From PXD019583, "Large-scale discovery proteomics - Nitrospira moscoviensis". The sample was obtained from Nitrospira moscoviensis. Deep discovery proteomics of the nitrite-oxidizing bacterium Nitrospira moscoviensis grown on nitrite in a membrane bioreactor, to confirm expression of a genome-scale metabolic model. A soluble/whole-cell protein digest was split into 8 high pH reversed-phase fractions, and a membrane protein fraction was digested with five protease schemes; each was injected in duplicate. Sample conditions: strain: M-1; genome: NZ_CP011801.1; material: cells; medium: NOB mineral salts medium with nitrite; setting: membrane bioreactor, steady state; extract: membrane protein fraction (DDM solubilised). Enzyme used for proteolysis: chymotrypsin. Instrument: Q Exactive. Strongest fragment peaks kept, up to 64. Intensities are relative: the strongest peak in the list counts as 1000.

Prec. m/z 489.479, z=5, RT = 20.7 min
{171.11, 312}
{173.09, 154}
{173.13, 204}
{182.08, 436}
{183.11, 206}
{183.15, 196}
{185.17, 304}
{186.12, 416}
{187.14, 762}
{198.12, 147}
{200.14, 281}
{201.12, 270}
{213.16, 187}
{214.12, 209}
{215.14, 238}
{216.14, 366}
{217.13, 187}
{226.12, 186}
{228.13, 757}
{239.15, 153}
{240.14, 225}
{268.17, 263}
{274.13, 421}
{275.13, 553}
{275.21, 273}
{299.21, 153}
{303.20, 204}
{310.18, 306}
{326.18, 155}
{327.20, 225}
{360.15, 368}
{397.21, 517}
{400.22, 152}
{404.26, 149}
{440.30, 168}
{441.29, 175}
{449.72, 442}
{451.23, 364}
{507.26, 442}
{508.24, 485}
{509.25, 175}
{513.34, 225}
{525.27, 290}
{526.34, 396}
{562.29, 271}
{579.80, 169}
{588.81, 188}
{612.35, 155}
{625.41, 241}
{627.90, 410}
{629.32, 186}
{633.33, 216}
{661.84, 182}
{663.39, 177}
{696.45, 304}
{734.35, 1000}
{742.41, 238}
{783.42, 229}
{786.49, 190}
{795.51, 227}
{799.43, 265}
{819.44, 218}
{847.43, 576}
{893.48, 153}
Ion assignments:
  183.11 b2-NH3
  200.14 b2
  275.21 y2
  404.26 y3
  526.34 b6
  562.29 y9++
  588.81 y10-H2O++
  625.41 b7
  633.33 y11++
  661.84 y12++
  663.39 y5
  696.45 b8
  795.51 b9
  893.48 y7
Rank 1: AKIVGGVAVINVGAATETEMKEKK
P(correct): 99%
Molecular formula: C106H187N29O34S | Intensity explained: 17% | Bonds covered: 12 of 23 | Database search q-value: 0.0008 | Organism: Nitrospira moscoviensis | Observed mass: 2442.359 Da | Termini: one end was not made by the enzyme | Order not shown by the fragments: A1-K2, I3-G6, I10-V12, T16-E17, T18-E19, M20-K21